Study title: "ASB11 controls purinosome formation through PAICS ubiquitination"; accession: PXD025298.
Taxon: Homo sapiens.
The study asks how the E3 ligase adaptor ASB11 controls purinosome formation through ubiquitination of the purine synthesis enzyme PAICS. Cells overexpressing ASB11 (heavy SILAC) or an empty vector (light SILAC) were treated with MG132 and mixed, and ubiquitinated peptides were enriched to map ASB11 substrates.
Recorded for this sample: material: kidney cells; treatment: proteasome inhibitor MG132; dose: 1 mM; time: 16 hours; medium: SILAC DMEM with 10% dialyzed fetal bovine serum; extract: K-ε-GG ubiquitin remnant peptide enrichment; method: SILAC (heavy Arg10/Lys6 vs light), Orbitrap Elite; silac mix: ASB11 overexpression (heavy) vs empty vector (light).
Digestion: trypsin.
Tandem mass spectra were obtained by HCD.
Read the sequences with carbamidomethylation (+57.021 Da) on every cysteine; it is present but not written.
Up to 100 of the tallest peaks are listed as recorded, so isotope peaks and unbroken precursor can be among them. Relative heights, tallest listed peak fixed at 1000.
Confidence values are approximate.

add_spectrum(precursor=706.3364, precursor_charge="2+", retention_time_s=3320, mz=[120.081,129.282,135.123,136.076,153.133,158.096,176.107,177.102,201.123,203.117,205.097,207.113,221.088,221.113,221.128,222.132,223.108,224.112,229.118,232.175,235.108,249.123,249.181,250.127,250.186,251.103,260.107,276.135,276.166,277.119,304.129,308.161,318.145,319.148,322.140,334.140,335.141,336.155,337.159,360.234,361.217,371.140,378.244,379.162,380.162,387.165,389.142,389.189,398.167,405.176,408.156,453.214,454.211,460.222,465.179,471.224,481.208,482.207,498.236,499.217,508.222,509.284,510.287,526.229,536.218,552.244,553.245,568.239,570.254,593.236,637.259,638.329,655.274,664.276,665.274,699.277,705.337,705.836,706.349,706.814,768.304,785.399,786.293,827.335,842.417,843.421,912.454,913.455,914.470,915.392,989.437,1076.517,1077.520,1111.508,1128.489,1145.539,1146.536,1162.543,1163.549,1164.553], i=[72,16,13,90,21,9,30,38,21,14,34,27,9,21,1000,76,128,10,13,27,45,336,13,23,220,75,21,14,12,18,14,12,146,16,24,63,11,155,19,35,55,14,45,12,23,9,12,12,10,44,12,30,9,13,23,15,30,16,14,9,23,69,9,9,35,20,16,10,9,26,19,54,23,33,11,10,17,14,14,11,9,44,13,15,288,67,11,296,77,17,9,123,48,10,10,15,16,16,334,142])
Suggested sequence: TFSYAGFEMQPK(+6.02)
Match probability: 99%
PTMs: a heavy SILAC label on K12; Formula: C59[13C]6H92N14O19S; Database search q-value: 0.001; Organism: Homo sapiens; Neutral mass: 1410.658 Da
Peak labels: 120.081: imm. F | 135.123: y1-H2O | 136.076: imm. Y | 153.133: y1 | 177.102: int GF-CO | 205.097: int GF | 207.113: int FS-CO | 221.128: a2 | 222.132: a2 M+1 | 223.108: int SY-CO | 224.112: int SY-CO M+1 | 232.175: y2-H2O | 235.108: int FS | 249.123: b2 | 250.127: b2 M+1 | 250.186: y2 | 251.103: int SY | 260.107: int MQ | 276.135: int AGF | 277.119: int FE | 304.129: int SYA-H2O | 308.161: a3 | 318.145: b3-H2O | 319.148: b3-H2O M+1 | 322.140: int SYA | 334.140: int GFE | 335.141: int GFE M+1 | 336.155: b3 | 337.159: b3 M+1 | 360.234: y3-H2O | 361.217: y3-NH3 | 378.244: y3 | 379.162: int SYAG | 380.162: int FSY-H2O | 398.167: int FSY | 405.176: int AGFE | 408.156: int FEM | 465.179: int GFEM | 471.224: a4 | 481.208: b4-H2O | 482.207: b4-H2O M+1 | 499.217: b4 | 509.284: y4 | 510.287: y4 M+1 | 536.218: int FEMQ | 552.244: b5-H2O | 570.254: b5 | 638.329: y5 | 785.399: y6 | 842.417: y7 | 843.421: y7 M+1 | 913.455: y8 | 914.470: y8 M+1 | 1076.517: y9 | 1077.520: y9 M+1 | 1145.539: y10-H2O | 1146.536: y10-H2O M+1 | 1163.549: y10 | 1164.553: y10 M+1